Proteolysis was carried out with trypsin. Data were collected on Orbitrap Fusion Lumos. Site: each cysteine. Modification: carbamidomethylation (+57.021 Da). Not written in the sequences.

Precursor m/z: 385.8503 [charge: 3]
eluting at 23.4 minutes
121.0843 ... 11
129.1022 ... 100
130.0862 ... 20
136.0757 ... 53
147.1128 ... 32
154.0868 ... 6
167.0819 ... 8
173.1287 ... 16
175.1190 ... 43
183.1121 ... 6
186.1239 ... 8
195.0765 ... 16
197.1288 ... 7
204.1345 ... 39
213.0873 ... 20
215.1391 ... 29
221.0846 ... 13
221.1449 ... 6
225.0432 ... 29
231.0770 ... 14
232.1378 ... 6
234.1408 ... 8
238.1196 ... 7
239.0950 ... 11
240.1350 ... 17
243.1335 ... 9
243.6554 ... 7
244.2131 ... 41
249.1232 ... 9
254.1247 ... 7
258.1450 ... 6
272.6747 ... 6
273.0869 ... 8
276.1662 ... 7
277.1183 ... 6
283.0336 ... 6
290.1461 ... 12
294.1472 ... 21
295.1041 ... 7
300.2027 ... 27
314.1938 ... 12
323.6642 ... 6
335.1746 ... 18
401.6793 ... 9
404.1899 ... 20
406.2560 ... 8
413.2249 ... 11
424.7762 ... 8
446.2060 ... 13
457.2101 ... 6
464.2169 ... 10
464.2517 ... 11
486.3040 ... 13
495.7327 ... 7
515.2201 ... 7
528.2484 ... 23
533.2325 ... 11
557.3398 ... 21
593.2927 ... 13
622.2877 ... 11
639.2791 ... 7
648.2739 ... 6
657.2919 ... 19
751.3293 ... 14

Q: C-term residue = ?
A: Lysine (K)

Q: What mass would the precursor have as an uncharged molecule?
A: M = (m/z − 1.00728) × 3 = 1154.529 Da.

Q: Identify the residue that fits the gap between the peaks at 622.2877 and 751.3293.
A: Delta = 129.0416; match: glutamate (E) (residue mass 129.0426).

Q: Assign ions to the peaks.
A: y1-H2O at 129.1022, y2 at 204.1345, y1 at 147.1128, y1-NH3 at 130.0862, y3 at 335.1746, y7 at 751.3293, y4-H2O at 446.2060, y6 at 622.2877, y4 at 464.2169, a2 at 249.1232, y2-H2O at 186.1239, y9-H2O^2 at 495.7327, b2 at 277.1183

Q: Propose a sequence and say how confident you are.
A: FEKESAEMGK
Estimated probability: 99%

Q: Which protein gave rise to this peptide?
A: Elongation factor 1-alpha (EHI_011210, P31018), residues 42 to 51 (shared; other genes: 1).

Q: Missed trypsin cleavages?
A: The number of missed sites is 1: after K3.